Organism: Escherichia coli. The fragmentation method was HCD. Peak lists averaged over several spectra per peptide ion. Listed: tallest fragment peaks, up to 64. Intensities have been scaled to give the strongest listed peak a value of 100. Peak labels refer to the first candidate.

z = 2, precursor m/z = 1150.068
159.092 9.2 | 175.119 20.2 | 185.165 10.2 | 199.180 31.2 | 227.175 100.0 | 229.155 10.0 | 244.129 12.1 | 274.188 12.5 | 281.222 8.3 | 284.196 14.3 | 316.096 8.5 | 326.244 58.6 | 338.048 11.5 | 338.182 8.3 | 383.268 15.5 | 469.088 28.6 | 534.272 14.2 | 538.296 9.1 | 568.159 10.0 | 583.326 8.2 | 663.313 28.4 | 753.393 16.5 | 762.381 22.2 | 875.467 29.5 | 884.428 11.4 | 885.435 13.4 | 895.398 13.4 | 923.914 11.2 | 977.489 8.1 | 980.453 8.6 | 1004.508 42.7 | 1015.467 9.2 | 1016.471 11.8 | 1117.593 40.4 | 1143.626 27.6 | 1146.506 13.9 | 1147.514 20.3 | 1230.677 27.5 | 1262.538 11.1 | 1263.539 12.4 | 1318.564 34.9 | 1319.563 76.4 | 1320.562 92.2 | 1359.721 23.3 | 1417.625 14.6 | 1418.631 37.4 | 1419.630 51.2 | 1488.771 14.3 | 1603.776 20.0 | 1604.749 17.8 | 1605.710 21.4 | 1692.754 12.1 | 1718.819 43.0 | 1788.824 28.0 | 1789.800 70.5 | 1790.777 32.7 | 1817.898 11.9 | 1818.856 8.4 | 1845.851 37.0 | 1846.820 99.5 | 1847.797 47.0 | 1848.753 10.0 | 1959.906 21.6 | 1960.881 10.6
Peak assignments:
175.119 → y1 +R
338.182 → y2 +Y
538.296 → y4 +SL
753.393 → y6 +SQ
884.428 → y7 +M
1015.467 → y8 +M
1146.506 → y9 +M
1318.564 → y11 +GD
1417.625 → y12 +V
227.175 → b2 +IL
326.244 → b3 +V
199.180 → a2
383.268 → internal LVIG
159.092 → Imm-W
What it could be: {"ILVIGPSW(+15.99)VGDMMMSQSLYR": "90%", "ILVIGP(+15.99)SWVGDMMMSQSLYR": "5%"}
Localization is not certain.
Mods: oxidation on W8; Monoisotopic mass: 2298.1211 Da; Intensity explained: 22%; Source protein: Lipopolysaccharide heptosyltransferase 2 (waaF, P37692)